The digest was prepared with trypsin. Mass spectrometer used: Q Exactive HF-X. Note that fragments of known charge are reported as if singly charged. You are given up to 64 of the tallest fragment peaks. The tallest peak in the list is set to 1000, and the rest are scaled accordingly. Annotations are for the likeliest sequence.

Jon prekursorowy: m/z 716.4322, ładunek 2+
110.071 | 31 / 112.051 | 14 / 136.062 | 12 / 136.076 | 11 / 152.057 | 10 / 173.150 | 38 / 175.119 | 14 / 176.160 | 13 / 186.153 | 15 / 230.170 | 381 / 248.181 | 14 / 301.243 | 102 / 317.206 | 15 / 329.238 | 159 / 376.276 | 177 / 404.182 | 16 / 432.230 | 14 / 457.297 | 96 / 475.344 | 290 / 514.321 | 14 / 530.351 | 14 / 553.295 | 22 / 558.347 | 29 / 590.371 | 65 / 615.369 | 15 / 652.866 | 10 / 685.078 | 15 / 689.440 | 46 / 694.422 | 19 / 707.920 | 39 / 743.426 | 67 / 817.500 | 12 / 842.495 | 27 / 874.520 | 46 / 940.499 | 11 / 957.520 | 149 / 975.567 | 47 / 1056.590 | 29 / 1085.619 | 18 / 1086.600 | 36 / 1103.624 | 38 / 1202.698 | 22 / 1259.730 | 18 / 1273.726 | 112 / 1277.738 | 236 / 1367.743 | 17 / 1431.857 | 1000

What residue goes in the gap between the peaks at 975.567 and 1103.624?
The separation is 128.057, consistent with glutamine (Q) at residue mass 128.059.

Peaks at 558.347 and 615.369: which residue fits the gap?
Between the peaks lies a gap of 57.022, matching glycine (G), for which the residue mass is 57.021.

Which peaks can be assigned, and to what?
230.170 = whole tag; 301.243 = a1+; 329.238 = b1+; 376.276 = y1+; 457.297 = b2+; 475.344 = y2+; 530.351 = a3+; 558.347 = b3+; 590.371 = y3+; 615.369 = b4+; 689.440 = y4+; 707.920 = prec-NH3++; 743.426 = b5+; 817.500 = y5+; 842.495 = b6+; 874.520 = y6+; 940.499 = b7-NH3+; 957.520 = b7+; 975.567 = y7+; 1056.590 = b8+; 1085.619 = y8-H2O+; 1086.600 = y8-NH3+; 1103.624 = y8+; 1431.857 = prec+

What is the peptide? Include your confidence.
[TMT6plex]-VQTGQVDVK[TMT6plex] - firm, 99%